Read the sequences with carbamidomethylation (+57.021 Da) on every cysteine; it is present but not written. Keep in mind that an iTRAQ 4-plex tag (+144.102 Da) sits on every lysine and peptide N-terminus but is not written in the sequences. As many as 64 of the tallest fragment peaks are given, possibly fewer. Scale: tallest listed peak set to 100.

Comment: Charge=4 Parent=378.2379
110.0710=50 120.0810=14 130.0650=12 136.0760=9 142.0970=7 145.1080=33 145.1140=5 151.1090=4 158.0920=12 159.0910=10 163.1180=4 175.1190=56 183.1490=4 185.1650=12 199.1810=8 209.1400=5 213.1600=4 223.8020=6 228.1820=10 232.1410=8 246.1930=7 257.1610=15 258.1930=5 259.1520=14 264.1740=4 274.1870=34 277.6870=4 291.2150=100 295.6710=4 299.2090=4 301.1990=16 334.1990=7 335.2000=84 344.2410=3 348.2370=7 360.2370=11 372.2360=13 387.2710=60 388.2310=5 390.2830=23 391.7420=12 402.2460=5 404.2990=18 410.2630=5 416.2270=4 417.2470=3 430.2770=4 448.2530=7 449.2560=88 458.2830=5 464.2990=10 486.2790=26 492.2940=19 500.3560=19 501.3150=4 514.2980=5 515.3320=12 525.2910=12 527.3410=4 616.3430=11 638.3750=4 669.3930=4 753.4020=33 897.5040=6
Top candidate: HKDIDILIVR
Estimated probability: 0.99
PTMs: only the fixed ones; Formula: C63[13C]6H120N18[15N]2O17; Mass error: -3.8 ppm; Share of listed intensity explained: 53%; Backbone bonds with an ion: 9 of 9; Precursor neutral mass: 1508.922 Da; Order taken from the database: none
Fragment ions:
mz,ion
449.2560,b5++
335.2000,b3++
387.2710,y3
175.1190,y1
110.0710,immonium H
274.1870,y2
145.1080,tag ion
500.3560,y4
257.1610,y2-NH3
158.0920,y1-NH3
391.7420,b4++
185.1650,IV-CO internal
360.2370,KD-CO internal
616.3430,KDID internal
897.5040,b5
223.8020,b3+++
388.2310,KD internal
410.2630,y9+++
277.6870,b2++
213.1600,IV internal
669.3930,b3
501.3150,KDI internal

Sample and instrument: This sample is of Mus musculus origin. Sample details: material: sperm; itraq mix: Cmtm4 knockout and wild type. Cleaved with trypsin. The spectra were recorded on Q Exactive.